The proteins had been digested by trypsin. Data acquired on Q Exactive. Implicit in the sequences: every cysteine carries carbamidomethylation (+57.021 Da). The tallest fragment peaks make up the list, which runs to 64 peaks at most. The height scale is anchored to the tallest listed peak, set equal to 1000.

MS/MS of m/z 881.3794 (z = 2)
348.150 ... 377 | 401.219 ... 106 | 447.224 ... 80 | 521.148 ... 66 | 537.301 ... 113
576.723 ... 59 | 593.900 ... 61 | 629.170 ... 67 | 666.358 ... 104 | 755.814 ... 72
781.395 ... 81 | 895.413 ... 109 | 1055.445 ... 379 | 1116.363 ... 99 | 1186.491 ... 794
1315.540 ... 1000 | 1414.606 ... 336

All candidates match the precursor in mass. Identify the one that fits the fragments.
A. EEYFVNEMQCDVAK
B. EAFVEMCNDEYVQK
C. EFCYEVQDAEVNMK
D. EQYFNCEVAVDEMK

(B)

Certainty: 99%
Peak assignments: 348.150 (b3), 447.224 (b4), 521.148 (internal-MCND), 537.301 (y4), 666.358 (y5), 895.413 (y7), 1055.445 (y8), 1186.491 (y9), 1315.540 (y10), 1414.606 (y11)